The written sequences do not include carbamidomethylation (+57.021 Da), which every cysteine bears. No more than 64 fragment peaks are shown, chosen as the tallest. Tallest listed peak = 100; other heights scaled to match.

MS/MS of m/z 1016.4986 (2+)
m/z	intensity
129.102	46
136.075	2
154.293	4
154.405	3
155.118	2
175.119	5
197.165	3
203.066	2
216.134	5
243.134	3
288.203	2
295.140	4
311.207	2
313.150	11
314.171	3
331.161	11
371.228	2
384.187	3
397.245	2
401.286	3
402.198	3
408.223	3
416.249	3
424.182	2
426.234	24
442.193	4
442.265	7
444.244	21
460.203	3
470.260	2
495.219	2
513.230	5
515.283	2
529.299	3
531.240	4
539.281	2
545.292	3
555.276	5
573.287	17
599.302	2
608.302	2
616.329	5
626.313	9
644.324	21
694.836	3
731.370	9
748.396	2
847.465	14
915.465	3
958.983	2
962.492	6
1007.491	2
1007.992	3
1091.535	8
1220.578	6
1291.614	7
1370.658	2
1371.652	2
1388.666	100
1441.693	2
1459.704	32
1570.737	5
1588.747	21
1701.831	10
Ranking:
  DSKLEAPAEEDVW(+31.99)EILR - 0.80
  other - 0.20
Measured neutral mass: 2030.983 Da
Fragment assignments:
  175.119 y1
  203.066 b2
  216.134 int(SK)
  243.134 int(LE)
  288.203 y2
  313.150 b3-H2O
  314.171 int(LEA)
  331.161 b3
  371.228 int(KLE)
  401.286 y3
  416.249 a4
  426.234 b4-H2O
  442.265 int(KLEA)
  444.244 b4
  545.292 a5
  555.276 b5-H2O
  573.287 b5
  616.329 a6
  626.313 b6-H2O
  644.324 b6
  694.836 y11^2+
  731.370 y5-NH3
  748.396 y5
  847.465 y6
  915.465 y15^2+
  958.983 y16^2+
  962.492 y7
  1007.491 parent-H2O^2+
  1007.992 parent-H2O^2+ 13C
  1091.535 y8
  1220.578 y9
  1291.614 y10
  1370.658 y11-H2O
  1371.652 y11-NH3
  1388.666 y11
  1441.693 y12-H2O
  1459.704 y12
  1570.737 y13-H2O
  1588.747 y13
  1701.831 y14

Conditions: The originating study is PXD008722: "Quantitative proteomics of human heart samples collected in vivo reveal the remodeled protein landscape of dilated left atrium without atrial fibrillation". Derived from Homo sapiens. Conditions of this sample: material: right atrium biopsy; clinical group: mitral valve regurgitation; fraction: 4. Cleavage enzyme: trypsin. MS/MS on Q Exactive, fragmentation by HCD.